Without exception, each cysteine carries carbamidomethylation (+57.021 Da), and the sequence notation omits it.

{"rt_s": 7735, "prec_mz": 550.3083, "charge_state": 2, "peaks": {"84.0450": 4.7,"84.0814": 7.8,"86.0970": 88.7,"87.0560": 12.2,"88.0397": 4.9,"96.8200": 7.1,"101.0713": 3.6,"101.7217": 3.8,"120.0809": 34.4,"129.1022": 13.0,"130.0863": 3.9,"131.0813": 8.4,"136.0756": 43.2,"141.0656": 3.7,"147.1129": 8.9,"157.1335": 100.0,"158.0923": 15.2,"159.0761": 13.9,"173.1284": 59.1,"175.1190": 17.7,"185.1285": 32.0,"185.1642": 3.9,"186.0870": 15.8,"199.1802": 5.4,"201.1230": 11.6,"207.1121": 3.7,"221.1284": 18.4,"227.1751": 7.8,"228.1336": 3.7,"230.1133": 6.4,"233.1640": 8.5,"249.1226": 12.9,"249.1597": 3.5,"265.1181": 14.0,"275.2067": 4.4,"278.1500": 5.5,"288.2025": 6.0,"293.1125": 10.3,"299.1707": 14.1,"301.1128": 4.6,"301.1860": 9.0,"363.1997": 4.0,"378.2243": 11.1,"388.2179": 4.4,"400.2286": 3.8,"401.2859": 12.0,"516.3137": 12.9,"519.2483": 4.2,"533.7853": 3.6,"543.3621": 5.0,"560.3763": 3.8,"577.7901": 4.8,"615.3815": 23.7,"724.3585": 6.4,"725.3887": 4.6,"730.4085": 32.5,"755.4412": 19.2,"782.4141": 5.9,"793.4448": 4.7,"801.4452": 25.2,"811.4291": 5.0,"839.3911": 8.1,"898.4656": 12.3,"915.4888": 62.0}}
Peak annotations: 86.10 immonium L/I, 87.06 immonium N, 88.04 immonium D, 157.13 a2+, 158.09 y1-NH3+, 175.12 y1+, 185.13 b2+, 186.09 NA internal, 199.18 LI-CO internal, 227.18 LI internal, 228.13 IN internal, 288.20 y2+, 299.17 b3+, 301.11 NAD internal, 401.29 y3+, 516.31 y4+, 615.38 y5+, 730.41 y6+, 801.45 y7+, 898.47 y8-NH3+, 915.49 y8+
Suggested sequence: AINADVDLIR, firm
PTMs: none; Elemental formula: C47H82N14O16; Calculated monoisotopic mass: 1098.6033 Da; Error: -1.2 ppm; Matched intensity: 54%; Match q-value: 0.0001; Neutral mass: 1098.602 Da; Order taken from the database: A1-I2

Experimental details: Sample conditions: organism: Synechococcus; treatment: uninfected. Proteins were digested with trypsin. The mass spectrometer used was Q Exactive, with HCD as the fragmentation method.